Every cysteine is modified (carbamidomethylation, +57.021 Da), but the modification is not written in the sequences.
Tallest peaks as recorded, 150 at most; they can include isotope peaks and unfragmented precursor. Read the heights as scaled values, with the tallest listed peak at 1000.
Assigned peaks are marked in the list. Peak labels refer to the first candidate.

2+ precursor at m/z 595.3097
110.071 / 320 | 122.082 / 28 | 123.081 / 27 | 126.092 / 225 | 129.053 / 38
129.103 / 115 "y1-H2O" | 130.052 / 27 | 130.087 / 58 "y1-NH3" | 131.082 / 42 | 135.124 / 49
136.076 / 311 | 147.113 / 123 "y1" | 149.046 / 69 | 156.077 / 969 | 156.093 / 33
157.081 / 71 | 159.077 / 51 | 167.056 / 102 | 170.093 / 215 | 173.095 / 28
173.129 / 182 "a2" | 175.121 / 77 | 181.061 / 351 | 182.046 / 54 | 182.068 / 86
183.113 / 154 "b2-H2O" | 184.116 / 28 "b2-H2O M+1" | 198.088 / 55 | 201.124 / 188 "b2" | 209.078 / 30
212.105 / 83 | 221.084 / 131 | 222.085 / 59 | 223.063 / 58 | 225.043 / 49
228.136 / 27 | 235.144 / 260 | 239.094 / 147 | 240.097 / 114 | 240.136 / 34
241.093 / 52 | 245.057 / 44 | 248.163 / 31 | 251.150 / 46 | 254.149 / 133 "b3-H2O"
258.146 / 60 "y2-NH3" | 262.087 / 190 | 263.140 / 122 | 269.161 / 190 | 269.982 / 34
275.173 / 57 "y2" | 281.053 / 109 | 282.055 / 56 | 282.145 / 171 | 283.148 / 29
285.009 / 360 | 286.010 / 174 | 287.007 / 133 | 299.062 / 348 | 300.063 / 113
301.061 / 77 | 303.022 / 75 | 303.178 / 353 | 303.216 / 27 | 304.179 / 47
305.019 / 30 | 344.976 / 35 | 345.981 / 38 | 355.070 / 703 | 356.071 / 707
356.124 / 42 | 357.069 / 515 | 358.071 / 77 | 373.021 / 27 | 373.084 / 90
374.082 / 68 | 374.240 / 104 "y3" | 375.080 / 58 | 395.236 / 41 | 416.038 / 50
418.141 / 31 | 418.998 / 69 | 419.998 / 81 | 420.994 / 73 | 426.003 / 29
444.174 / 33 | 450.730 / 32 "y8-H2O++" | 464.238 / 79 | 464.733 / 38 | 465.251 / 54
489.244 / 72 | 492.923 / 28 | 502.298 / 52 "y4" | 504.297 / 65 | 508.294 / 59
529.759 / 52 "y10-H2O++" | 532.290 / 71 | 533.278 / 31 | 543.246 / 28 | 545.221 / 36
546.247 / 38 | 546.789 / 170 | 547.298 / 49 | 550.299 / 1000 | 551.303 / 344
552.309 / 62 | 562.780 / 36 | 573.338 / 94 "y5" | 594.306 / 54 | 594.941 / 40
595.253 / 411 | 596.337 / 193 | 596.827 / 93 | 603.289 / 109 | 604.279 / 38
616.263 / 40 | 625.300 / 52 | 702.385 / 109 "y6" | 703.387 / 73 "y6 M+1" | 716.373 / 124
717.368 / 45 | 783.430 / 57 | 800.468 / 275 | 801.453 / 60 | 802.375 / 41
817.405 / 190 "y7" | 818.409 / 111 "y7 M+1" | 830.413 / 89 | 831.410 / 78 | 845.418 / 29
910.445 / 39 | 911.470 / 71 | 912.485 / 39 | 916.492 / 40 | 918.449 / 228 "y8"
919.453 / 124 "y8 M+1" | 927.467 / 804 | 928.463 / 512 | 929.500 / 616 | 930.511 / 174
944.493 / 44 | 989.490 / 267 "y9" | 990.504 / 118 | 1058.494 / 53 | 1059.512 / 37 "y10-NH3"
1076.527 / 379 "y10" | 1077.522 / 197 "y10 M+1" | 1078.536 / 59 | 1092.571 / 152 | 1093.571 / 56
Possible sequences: {"ISATDEAQVQK": "99%"}
Mods: none; Elemental formula: C49H84N14O20; Calculated mass: 1188.5986 Da; Mass error: +5.2 ppm; Matched intensity: 16%; Bonds covered: 10 of 10; Neutral mass: 1188.605 Da; Residues whose order the peaks leave open: none

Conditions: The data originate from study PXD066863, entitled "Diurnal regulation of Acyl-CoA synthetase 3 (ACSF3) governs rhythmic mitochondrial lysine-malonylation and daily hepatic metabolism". Sample organism: Mus musculus. The study asks how the mitochondrial enzyme ACSF3 drives daily rhythms of protein lysine malonylation and hepatic metabolism. Livers from control shRNA and Acsf3 knockdown mice were collected around the clock, spiked with a common heavy SILAC liver reference, and malonylated peptides were enriched and quantified. Conditions of this sample: material: liver; genotype: Acsf3 knockdown (sh-Acsf3); time: 21 hour; extract: anti-malonyl-lysine antibody enrichment; spike-in: heavy SILAC liver reference mix. Digest: trypsin. Instrument = Orbitrap Exploris 480; fragmentation = HCD.